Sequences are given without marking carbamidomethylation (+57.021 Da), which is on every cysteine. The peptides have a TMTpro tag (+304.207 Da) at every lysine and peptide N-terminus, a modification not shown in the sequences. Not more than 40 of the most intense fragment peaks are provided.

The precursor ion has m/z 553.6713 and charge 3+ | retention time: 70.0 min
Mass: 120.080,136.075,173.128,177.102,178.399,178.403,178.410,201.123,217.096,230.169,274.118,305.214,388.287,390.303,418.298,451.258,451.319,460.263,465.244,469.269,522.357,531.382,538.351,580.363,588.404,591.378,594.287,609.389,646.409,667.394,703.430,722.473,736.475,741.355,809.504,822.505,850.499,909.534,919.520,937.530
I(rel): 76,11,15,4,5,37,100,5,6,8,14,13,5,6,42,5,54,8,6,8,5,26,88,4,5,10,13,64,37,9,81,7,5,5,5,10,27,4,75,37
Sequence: ILDGFSLASK
Estimated confidence: 99%
Also possible: none
PTMs: only the fixed ones
Molecular formula: C64[13C]14H129N13[15N]4O21
Calculated monoisotopic mass: 1657.9900 Da
Error: +1.2 ppm
Explained intensity: 72%
Cleavages seen: 9 of 9
Protein: G patch domain-containing protein 1 (GPATCH1, Q9BRR8)
Species: Homo sapiens
Observed mass: 1657.992 Da
Peak annotations:
120.080  immonium F
173.128  internal SL-CO
201.123  internal SL
305.214  whole tag
390.303  a(1)
418.298  b(1)
451.319  y(1)
531.382  b(2)
538.351  y(2)
591.378  y(3)-H2O
609.389  y(3)
646.409  b(3)
703.430  b(4)
722.473  y(4)
809.504  y(5)
822.505  a(5)
850.499  b(5)
909.534  a(6)
919.520  b(6)-H2O
937.530  b(6)

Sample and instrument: Source organism: Homo sapiens. The protein sample was treated with trypsin for digestion. MS instrument: Orbitrap Fusion Lumos | fragmentation: HCD.